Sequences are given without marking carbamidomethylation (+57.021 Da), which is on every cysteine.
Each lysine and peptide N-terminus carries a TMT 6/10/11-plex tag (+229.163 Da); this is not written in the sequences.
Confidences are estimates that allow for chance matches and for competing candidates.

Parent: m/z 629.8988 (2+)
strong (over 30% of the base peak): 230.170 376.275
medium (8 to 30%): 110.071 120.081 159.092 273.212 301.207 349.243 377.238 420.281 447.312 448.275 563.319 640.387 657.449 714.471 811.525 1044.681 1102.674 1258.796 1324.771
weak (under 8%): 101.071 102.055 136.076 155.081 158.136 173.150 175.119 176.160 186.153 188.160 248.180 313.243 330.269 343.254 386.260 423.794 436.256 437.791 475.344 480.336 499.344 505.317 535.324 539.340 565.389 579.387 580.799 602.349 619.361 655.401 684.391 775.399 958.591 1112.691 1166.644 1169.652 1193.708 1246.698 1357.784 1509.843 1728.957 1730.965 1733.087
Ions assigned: {"y1": 376.28, "y2": 447.31, "y4": 657.45, "y5": 714.47, "y6": 811.53, "y7": 958.59, "b1": 301.21, "b2": 448.28, "b4": 602.35, "a1": 273.21, "a2": 420.28, "precursor": 1258.80, "internal-PGPLA": 436.26, "F immonium": 120.08, "intact tag": 230.17}
Candidate sequences:
- AFPGPLAK	99%
Mods: only the fixed ones; Chemical formula: C55[13C]8H101N11[15N]2O13; Precursor error: -1.6 ppm; Intensity explained: 52%; Backbone bonds with an ion: 6 of 7; Protein: Protein transport protein Sec16A (SEC16A, O15027); Location: 1496-1503; Stretches of unproven order: P5-L6

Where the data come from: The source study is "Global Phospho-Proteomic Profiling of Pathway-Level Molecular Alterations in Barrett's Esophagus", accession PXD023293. The sample was taken from Homo sapiens. Sample details: material: esophageal biopsy; multiplexed: Barrett's esophagus, paired adjacent normal and non-Barrett's control biopsies. The digestion used trypsin. MS used: Q Exactive HF-X. Fragment peaks have been charge-reduced to 1+ wherever their charge could be determined.